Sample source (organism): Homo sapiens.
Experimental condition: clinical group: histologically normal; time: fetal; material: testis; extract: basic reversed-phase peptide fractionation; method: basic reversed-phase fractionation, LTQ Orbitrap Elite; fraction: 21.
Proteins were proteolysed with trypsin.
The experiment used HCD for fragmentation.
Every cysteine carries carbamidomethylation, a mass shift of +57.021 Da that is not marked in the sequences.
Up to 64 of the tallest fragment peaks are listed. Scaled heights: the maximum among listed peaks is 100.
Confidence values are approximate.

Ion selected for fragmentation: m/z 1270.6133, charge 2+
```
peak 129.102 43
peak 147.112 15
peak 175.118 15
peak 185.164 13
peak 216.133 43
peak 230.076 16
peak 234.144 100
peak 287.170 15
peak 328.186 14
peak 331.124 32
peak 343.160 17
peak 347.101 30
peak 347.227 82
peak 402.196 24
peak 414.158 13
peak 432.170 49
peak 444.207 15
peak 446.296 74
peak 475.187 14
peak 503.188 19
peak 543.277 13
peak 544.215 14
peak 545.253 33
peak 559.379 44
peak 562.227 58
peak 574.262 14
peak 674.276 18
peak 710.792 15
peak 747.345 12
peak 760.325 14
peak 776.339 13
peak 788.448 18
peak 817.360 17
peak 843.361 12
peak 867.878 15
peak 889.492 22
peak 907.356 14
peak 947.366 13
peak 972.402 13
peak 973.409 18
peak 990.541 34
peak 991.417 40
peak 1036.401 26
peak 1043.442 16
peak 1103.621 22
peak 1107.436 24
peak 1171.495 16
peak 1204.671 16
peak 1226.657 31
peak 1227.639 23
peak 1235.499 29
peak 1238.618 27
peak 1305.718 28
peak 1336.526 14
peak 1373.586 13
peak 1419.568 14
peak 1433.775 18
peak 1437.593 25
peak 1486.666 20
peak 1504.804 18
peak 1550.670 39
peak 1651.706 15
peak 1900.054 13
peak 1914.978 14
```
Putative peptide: SKADCPTM[Oxidation]EAQTTLTTNDIVISK (0.99)
PTMs: oxidation on M8
Formula: C104H178N28O41S2
Theoretical neutral mass: 2539.2146 Da
Precursor mass error: -1.0 ppm
Intensity explained: 80%
Backbone bonds with an ion: 19 of 22
Source protein: Protein Red (IK, Q13123)
Position in protein: 259-281
Neutral mass: 2539.212 Da
Order taken from the database: S1-K2, P6-T7, N17-D18
Fragment matches:
y1-H2O	129.102
y1	147.112
b2	216.133
internal ND	230.076
y2	234.144
b3	287.170
internal DIV	328.186
internal TND	331.124
internal NDI	343.160
internal ADC	347.101
y3	347.227
b4	402.196
internal TTND	432.170
internal TNDI	444.207
y4	446.296
internal PTM[Oxidation]E	475.187
b5-H2O	544.215
y5	559.379
b5	562.227
internal PTM[Oxidation]EAQ	674.276
b13-NH3(2+)	710.792
b7	760.325
y7	788.448
b15-H2O(2+)	817.360
b8-CH4SO	843.361
b16-H2O(2+)	867.878
y8	889.492
b8	907.356
b9-CH4SO	972.402
y9	990.541
b18(2+)	991.417
b9	1036.401
b10-CH4SO	1043.442
y10	1103.621
b10	1107.436
b11-CH4SO	1171.495
y11	1204.671
b11	1235.499
y12	1305.718
b13-CH4SO	1373.586
b13-H2O	1419.568
y13	1433.775
b13	1437.593
y14	1504.804
b14	1550.670
b15	1651.706